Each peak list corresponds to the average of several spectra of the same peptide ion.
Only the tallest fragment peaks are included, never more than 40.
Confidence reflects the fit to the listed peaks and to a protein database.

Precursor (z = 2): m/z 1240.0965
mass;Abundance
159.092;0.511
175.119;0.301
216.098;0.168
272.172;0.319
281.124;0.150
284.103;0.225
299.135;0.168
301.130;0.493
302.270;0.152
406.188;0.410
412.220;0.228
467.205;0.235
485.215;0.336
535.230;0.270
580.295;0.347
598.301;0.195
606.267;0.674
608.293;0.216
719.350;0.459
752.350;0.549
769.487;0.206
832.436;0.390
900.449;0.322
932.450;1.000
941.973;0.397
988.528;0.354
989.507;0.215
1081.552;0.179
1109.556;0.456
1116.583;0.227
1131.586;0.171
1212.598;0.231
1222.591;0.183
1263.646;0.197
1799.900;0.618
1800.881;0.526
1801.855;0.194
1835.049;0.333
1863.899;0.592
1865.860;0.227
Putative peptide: WNTTLPGGNM[Oxidation]QFQGVIIAEAC[Carbamidomethyl]R
Assignment confidence: 0.99
Modifications: oxidation on M10 and carbamidomethylation on C21
Bond coverage: 11 of 21
Interpreted peaks:
ion	m/z
y17++	932.450
y5	606.267
y17-CH4SO	1799.900
y17	1863.899
y17-CH4SO isotope	1800.881
immonium W	159.092
b2	301.130
y6	719.350
y3	406.188
y7	832.436
y9	988.528
b4-H2O	485.215
y17-CH4SO++	900.449
y1	175.119
y4	535.230
y10	1116.583
b2-NH3	284.103
y11	1263.646
b5-H2O	598.301
NT internal	216.098

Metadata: The biological material was derived from Escherichia coli. Tandem mass spectra were obtained by HCD.